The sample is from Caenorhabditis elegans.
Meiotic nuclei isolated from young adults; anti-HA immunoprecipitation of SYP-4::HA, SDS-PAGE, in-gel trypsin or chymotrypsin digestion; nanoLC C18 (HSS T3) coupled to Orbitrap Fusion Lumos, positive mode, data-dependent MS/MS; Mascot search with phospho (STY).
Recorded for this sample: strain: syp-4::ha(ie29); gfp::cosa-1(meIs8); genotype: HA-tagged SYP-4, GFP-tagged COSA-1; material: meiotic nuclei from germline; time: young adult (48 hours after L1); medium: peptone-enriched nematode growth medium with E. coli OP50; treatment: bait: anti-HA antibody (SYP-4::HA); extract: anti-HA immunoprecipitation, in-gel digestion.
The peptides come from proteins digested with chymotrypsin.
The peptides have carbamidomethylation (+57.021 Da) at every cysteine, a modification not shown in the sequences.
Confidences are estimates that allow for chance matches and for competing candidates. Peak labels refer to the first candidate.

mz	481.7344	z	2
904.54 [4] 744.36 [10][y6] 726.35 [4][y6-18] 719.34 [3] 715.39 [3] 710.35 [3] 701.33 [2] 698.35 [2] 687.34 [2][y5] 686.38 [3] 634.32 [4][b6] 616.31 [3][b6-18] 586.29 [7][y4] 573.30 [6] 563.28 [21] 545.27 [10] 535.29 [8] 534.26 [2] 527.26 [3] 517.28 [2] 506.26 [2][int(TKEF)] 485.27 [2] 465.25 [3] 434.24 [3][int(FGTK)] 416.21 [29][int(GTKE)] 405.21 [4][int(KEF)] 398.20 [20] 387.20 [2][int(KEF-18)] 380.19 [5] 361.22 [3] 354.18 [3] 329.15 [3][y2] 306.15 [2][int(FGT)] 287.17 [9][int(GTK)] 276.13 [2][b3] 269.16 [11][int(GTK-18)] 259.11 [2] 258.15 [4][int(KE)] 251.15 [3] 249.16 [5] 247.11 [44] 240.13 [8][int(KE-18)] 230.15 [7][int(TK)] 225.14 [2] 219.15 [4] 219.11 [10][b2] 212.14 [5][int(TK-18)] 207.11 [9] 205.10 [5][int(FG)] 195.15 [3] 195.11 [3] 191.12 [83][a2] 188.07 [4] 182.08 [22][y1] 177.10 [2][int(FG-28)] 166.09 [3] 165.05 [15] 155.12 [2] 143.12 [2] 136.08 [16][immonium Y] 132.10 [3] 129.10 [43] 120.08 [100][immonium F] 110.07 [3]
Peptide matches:
  AFGTKEFY, 0.99
Chemical formula: C47H63N9O13
Mass error: -0.3 ppm
Bonds covered: 5 of 7
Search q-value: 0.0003
Source protein: Acetyl-CoA hydrolase (CELE_ZK1320.9, Q09657)
Location: 306-313
Organism: Caenorhabditis elegans
Order taken from the database: A1-F2, K5-E6